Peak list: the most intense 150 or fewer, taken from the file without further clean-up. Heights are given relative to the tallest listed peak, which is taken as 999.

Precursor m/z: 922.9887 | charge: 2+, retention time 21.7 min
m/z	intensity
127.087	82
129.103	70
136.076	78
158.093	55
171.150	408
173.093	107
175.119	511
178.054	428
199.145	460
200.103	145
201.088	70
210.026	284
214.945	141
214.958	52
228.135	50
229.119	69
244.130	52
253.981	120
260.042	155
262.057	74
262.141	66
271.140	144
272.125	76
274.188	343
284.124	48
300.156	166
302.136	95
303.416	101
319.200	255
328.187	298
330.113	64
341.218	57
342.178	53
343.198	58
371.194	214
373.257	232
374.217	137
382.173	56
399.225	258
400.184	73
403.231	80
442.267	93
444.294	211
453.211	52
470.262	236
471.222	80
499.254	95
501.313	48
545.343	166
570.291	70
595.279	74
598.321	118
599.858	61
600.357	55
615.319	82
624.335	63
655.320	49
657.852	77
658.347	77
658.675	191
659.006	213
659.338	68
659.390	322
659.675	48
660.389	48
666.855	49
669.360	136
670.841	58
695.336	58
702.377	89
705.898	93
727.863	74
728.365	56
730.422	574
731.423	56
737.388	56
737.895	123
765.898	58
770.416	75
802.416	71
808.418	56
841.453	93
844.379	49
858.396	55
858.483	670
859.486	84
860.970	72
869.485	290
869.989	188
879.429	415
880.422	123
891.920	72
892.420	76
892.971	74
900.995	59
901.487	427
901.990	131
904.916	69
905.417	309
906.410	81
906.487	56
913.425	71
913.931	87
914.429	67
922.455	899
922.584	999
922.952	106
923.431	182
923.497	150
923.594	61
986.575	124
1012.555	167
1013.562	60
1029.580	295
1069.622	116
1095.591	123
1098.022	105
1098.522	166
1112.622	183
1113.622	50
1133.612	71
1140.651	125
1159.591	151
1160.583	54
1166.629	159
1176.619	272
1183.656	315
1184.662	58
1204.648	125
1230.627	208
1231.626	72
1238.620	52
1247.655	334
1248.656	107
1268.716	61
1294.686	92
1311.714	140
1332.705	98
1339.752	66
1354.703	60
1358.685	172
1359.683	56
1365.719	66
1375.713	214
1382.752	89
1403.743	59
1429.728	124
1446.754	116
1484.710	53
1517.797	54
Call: VVEAAQAM[+15.9949]K[+43.0058]QANTAVVR
Confidence: 0.90
Elemental formula: C76H133N25O26S
Calculated monoisotopic mass: 1843.9574 Da
Bonds covered: 15 of 16
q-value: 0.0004
Protein's organism: Candidatus Nitrospira
Measured neutral mass: 1843.963 Da
Order not fixed by the main ion series: none
Peak annotations: 158.093 [y1-NH3] | 171.150 [a2] | 173.093 [int(TA)] | 175.119 [y1] | 199.145 [b2] | 200.103 [int(AQ)] | 201.088 [int(EA)] | 229.119 [int(VE)] | 271.140 [int(AAQ)] | 272.125 [int(EAA)] | 274.188 [y2] | 300.156 [int(VEA)] | 328.187 [b3] | 342.178 [int(AAQA)] | 371.194 [int(VEAA)] | 373.257 [y3] | 399.225 [b4] | 400.184 [int(EAAQ)] | 442.267 [a5] | 444.294 [y4] | 470.262 [b5] | 545.343 [y5] | 598.321 [b6] | 624.335 [y11++] | 659.390 [y6] | 660.389 [y6 13C] | 669.360 [b7] | 727.863 [b14-H2O++] | 728.365 [b14-H2O++ 13C] | 730.422 [y7] | 731.423 [y7 13C] | 841.453 [y8-NH3] | 858.483 [y8] | 859.486 [y8 13C] | 923.497 [b9-CH4SO] | 1012.555 [y9-NH3] | 1013.562 [y9-NH3 13C] | 1029.580 [y9] | 1098.522 [b10-NH3] | 1112.622 [y10-CH4SO] | 1113.622 [y10-CH4SO 13C] | 1159.591 [y10-NH3] | 1176.619 [y10] | 1183.656 [y11-CH4SO] | 1184.662 [y11-CH4SO 13C] | 1230.627 [y11-NH3] | 1231.626 [y11-NH3 13C] | 1247.655 [y11] | 1248.656 [y11 13C] | 1311.714 [y12-CH4SO] | 1358.685 [y12-NH3] | 1359.683 [y12-NH3 13C] | 1375.713 [y12] | 1382.752 [y13-CH4SO] | 1429.728 [y13-NH3] | 1446.754 [y13] | 1517.797 [y14]

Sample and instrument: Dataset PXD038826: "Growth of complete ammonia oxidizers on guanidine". The analysed material came from Candidatus Nitrospira inopinata. The peptides come from proteins digested with trypsin. Fragmentation: HCD; instrument: Q Exactive HF.